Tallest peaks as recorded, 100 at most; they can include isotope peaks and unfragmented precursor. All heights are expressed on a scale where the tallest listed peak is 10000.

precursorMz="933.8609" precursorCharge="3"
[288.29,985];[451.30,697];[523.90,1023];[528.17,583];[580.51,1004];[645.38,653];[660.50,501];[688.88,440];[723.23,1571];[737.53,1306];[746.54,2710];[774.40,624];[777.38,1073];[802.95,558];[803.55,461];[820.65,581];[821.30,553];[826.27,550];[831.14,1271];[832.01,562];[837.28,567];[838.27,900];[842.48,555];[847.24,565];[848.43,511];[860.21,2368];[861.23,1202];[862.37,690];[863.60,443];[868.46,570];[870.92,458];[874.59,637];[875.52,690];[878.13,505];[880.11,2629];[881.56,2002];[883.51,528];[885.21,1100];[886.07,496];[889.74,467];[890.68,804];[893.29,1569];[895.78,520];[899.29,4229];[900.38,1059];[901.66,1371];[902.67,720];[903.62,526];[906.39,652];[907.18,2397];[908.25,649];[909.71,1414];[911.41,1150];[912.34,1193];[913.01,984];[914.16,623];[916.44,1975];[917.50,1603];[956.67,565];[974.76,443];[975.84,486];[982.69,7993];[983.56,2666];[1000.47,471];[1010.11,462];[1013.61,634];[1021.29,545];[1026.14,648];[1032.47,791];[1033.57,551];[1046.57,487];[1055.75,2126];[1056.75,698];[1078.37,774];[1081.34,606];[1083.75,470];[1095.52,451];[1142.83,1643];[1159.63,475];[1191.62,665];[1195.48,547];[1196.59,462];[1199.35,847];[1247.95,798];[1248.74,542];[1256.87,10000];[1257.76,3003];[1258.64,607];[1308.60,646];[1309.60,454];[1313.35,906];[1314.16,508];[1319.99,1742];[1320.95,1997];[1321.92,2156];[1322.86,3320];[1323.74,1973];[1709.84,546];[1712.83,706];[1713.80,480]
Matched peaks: y2 +LR = 288.29; y5 +EID = 645.38; y6 +E = 774.40; y7 +H = 911.41; y8 +A = 982.69; y14²⁺ = 821.30; b1 +[+304.2071]-K[+304.2071] = 737.53; b4²⁺ +PLV = 523.90; b5²⁺ +L = 580.51; b6 +C[+57.0215] = 1319.99; b8²⁺ +GD = 746.54; b10²⁺ +LN = 860.21; b11²⁺ +V = 909.71; b13²⁺ +AH = 1013.61; b14²⁺ +E = 1078.37; b16²⁺ +EI = 1199.35; b17²⁺ +D = 1256.87; b17³⁺ = 838.27; b18²⁺ +L = 1313.35; b15²⁺ or b5-NH3 = 1142.83
Peptide candidates: {"[+304.2071]-K[+304.2071]PLVLC[+57.0215]GDLNVAHEEIDLR": "firm"}
Modified residues: a TMTpro tag on the N-terminus, a TMTpro tag on K1 and carbamidomethylation on C6 | Formula: C111[13C]14H209N29[15N]4O36S | Share of listed intensity explained: 34% | Bond coverage: 13 of 18 | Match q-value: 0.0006 | Source protein: DNA repair nuclease/redox regulator APEX1 (APEX1, P27695) | Protein positions: 203-221 | Species: Homo sapiens | Observed mass: 2798.561 Da | Residues the ladder does not order: P2-V4, G7-D8, L9-N10, E15-I16

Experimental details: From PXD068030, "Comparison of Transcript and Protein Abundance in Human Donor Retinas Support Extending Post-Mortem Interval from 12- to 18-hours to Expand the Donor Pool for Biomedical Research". The sample material stems from Homo sapiens. The sample: material: retina (macular punch inferior to fovea); mixed in multiplex: post-mortem interval 12 h and 18 h, 7 donors; fraction: high pH fraction 31% acetonitrile. Peptides were generated by digestion with trypsin. Instrument and fragmentation method: Orbitrap Eclipse, CID. The fragment scans are low resolution (about ±0.5 m/z).